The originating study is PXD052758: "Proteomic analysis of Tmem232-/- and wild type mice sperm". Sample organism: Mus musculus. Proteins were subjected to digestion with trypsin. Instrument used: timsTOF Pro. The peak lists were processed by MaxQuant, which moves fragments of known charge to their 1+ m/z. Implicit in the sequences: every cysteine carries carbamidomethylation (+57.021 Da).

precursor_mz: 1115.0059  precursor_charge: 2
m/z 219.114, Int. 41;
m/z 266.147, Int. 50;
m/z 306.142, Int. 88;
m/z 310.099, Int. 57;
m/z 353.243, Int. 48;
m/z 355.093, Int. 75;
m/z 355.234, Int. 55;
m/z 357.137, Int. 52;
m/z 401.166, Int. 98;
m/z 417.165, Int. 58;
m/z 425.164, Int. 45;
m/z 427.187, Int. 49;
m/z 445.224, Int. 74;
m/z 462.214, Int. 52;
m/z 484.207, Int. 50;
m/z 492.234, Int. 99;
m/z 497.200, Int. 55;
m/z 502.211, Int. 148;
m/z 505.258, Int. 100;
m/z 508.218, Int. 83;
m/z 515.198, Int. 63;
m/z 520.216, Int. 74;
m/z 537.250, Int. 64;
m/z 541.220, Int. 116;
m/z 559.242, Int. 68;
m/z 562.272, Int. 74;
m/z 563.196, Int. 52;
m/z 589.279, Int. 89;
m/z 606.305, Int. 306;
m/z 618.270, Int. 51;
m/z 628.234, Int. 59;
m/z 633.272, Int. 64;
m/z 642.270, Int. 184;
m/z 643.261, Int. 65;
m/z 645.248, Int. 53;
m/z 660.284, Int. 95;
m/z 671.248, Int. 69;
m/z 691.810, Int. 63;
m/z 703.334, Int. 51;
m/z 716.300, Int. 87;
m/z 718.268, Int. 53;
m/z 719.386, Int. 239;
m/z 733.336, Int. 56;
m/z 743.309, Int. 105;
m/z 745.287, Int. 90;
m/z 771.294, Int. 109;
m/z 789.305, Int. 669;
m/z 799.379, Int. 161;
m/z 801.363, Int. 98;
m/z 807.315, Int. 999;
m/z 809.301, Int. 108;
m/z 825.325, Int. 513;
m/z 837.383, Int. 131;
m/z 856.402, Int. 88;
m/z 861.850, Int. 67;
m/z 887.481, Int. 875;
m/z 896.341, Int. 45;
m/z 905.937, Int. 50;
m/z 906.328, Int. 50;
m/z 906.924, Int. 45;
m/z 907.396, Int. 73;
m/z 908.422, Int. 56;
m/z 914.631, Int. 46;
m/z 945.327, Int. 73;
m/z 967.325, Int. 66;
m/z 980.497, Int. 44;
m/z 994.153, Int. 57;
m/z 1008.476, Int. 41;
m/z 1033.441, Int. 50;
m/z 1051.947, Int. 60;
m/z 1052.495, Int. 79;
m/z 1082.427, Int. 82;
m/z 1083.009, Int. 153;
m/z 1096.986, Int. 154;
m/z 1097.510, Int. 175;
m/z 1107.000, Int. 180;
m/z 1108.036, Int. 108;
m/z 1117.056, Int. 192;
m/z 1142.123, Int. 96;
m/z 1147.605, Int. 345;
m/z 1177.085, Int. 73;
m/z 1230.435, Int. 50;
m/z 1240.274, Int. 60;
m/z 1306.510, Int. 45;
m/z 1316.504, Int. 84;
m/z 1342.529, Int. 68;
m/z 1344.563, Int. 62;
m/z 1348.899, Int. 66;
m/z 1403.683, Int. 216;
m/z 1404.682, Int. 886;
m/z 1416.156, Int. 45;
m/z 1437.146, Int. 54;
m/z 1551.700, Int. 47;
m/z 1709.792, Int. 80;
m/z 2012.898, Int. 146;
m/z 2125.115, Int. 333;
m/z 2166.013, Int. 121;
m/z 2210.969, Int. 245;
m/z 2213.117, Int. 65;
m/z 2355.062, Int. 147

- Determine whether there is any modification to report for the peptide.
  Yes. Modification(s): oxidation on M8.

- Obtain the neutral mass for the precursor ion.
  In daltons, 2227.997, from (m/z − 1.00728) × 2.

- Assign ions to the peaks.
  y4 505.258 | y5 +T 606.305 | y6 +L 719.386 | y8 +PA 887.481 | y10 +PY 1147.605 | y12 +PC 1404.682 | y13 +M(ox) 1551.700 | y15 +GT 1709.792 | y16²⁺ +T 905.937 | y18 +TT 2012.898 | b5 520.216 | b8 +GTM(ox) 825.325 | b10 +PC 1082.427 | b12 +PY 1342.529 | y5-NH3 589.279 | b4-H2O 401.166 | b5-H2O 502.211 | b6-H2O 559.242 | b7-H2O 660.284 | b8-H2O 807.315 | precursor-CH4SO²⁺ 1083.009 | internal LTTE 445.224

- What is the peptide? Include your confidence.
  ESTTTGTM(ox)PCPYPALTTEQK [99%]

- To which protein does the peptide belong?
  Fructose-bisphosphate aldolase (Aldoart1, A6ZI46), residues 49 to 68.

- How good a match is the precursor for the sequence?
  The computed m/z is 1115.0061; the error is therefore -0.2 ppm.

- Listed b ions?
  b5, b8, b10 and b12.